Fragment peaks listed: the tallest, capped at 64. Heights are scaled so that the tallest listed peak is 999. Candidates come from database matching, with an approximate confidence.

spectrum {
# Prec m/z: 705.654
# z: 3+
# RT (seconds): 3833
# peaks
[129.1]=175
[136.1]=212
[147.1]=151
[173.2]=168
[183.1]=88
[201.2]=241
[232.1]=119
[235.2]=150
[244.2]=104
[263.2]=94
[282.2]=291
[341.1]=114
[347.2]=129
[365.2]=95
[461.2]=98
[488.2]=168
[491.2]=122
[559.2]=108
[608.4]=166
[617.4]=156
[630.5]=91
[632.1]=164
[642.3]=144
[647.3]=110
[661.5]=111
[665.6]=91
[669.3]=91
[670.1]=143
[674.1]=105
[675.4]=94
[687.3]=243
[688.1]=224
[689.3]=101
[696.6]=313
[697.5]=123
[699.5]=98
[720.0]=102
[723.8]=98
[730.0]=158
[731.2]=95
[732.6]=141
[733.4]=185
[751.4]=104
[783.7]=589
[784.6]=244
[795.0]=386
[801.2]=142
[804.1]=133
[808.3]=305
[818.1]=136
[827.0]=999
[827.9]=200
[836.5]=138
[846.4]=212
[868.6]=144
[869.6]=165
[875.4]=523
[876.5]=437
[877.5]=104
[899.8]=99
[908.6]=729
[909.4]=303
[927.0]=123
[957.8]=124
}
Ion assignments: 136.1 imm. Y | 173.2 a2 | 183.1 b2-H2O | 201.2 b2 | 244.2 y2-H2O | 282.2 b3-H2O | 783.7 y14++ | 827.0 y15++ | 836.5 y8 | 908.6 y16++
Leading candidate: LSVYSTSDC[+57.0215]EHGM[+15.9949]ASVISR
How sure: high
Elemental formula: C86H139N25O33S2 | Calculated monoisotopic mass: 2113.9409 Da | Cleavages seen: 5 of 18 | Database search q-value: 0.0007

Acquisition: Derived from Mus musculus. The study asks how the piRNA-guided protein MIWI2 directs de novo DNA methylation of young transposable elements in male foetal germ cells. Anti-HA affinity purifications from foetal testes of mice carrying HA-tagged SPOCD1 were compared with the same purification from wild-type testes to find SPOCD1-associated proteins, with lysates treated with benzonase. E16.5 foetal testes (50 per replicate) lysed hypotonically, benzonase-treated, anti-HA magnetic bead IP, Rapigest elution, trypsin digestion, STAGE-tip desalting; nanoLC (50 cm EasySpray) on Orbitrap Fusion Lumos, label-free DDA. Sample conditions: material: foetal testis; time: embryonic day 16.5; genotype: wild type; treatment: benzonase; extract: anti-HA immunoprecipitation. Peptides were generated by digestion with trypsin. Instrument and fragmentation method: Orbitrap Fusion Lumos, HCD. MS2 resolution: low (0.5 m/z tolerance).